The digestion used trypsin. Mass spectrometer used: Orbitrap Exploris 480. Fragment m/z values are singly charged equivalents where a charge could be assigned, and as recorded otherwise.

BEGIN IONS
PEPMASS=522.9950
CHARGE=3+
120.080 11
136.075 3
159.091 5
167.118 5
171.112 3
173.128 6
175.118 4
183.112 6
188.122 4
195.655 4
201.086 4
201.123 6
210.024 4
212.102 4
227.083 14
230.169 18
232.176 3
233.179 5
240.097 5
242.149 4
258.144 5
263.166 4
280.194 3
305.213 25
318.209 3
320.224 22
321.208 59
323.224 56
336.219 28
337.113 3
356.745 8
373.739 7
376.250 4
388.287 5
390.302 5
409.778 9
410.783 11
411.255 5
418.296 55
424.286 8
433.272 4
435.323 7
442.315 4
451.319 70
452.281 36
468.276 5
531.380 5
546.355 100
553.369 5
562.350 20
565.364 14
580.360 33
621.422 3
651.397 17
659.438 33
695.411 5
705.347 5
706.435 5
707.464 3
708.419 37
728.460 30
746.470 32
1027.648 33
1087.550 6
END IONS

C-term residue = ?
Lysine [K].

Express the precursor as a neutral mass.
1565.963 Da = 3 × (m/z − 1.00728).

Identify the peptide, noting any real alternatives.
(tmtpro)-LQLSLGAEK(tmtpro) - very high, 99%

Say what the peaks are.
171.112	internal LG
173.128	internal LS-CO
183.112	internal LS-H2O
201.086	internal AE
201.123	internal LS
242.149	internal QL
258.144	internal SLG
305.213	whole tag
390.302	a(1)+
411.255	y(5)++
418.296	b(1)+
451.319	y(1)+
546.355	b(2)+
562.350	y(2)-H2O+
580.360	y(2)+
651.397	y(3)+
659.438	b(3)+
708.419	y(4)+
728.460	b(4)-H2O+
746.470	b(4)+